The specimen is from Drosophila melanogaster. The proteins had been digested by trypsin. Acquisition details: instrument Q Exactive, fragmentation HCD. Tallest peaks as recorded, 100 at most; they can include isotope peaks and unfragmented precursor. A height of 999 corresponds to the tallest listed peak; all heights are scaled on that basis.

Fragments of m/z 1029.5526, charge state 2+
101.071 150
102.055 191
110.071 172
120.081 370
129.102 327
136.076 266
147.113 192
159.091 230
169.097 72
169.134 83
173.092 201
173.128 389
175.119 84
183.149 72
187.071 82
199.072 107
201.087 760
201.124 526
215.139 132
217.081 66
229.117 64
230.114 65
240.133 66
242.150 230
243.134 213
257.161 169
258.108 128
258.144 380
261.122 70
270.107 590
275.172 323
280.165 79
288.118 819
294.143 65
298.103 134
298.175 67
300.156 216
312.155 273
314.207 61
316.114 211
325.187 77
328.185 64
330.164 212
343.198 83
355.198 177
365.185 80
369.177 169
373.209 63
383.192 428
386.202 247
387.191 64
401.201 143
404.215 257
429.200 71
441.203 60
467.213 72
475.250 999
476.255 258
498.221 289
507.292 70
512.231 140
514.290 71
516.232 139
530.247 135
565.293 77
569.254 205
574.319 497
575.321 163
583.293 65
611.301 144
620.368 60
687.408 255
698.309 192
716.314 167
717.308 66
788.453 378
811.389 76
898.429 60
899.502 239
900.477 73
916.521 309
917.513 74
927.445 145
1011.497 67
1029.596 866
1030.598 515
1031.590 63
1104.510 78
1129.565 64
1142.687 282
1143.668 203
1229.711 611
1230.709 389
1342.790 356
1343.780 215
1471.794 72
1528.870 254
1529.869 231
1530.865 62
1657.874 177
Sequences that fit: {"AESLEGELSILQTLVAEQK": "99%"}
Mods: none
Molecular formula: C89H152N22O33
Explained intensity: 72%
Protein match: Protein lava lamp (lva, Q8MSS1)
Location: 969-987
Neutral mass: 2057.091 Da
Annotated peaks: immonium Q (101.071) | immonium E (102.055) | y_1-H2O (129.102) | y_1 (147.113) | a_2 (173.092) | int(SL-CO) (173.128) | int(EG) (187.071) | int(ES-H2O) (199.072) | b_2 (201.087) | int(SL) (201.124) | int(TL) (215.139) | int(ES) (217.081) | int(QT) (230.114) | int(LQ) (242.150) | int(LE) (243.134) | y_2-H2O (257.161) | int(EQ) (258.108) | y_2-NH3 (258.144) | b_3-H2O (270.107) | y_2 (275.172) | b_3 (288.118) | int(EGE-H2O) (298.103) | int(LEG) (300.156) | int(ESL-H2O) (312.155) | int(LSI) (314.207) | int(EGE) (316.114) | int(LQT-H2O) (325.187) | int(ESL) (330.164) | int(LQT) (343.198) | a_4 (373.209) | b_4-H2O (383.192) | y_3-H2O (386.202) | y_3-NH3 (387.191) | b_4 (401.201) | y_3 (404.215) | int(LEGE) (429.200) | y_4 (475.250) | y_4 13C (476.255) | b_5-H2O (512.231) | b_5 (530.247) | b_6-H2O (569.254) | y_5 (574.319) | y_5 13C (575.321) | y_6 (687.408) | b_7-H2O (698.309) | b_7 (716.314) | y_7 (788.453) | b_8-H2O (811.389) | b_9-H2O (898.429) | y_8-NH3 (899.502) | y_8 (916.521) | b_10-H2O (1011.497) | y_10 (1142.687) | y_11 (1229.711) | y_11 13C (1230.709) | y_12 (1342.790) | y_14 (1528.870) | y_14 13C (1529.869) | y_14 13C2 (1530.865) | y_15 (1657.874)